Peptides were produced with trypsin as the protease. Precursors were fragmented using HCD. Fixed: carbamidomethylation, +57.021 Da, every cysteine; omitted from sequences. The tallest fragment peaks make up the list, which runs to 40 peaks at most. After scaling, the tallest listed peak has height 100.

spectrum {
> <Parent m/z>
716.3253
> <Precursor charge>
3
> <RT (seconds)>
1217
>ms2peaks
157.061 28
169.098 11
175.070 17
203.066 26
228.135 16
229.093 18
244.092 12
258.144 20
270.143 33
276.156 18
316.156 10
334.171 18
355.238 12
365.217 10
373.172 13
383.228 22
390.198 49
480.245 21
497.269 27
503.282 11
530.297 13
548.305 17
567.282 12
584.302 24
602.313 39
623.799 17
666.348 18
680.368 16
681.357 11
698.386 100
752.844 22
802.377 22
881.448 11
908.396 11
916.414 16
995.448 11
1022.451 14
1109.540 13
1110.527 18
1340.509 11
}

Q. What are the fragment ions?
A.
m/z 276.16: y2
m/z 390.20: y3
m/z 503.28: y4
m/z 666.35: y5
m/z 881.45: y7
m/z 1109.54: y9
m/z 623.80: y10^2
m/z 752.84: y12^2
m/z 802.38: y13^2
m/z 916.41: y15^2
m/z 203.07: b2
m/z 316.16: b3
m/z 258.14: y2-H2O
m/z 373.17: y3-NH3
m/z 175.07: a2

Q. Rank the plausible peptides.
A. SDLNNVEEHNNSQYINEK
Conf.: 99%

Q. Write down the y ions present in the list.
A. y2, y3, y4, y5, y7, y9, y10, y12, y13 and y15.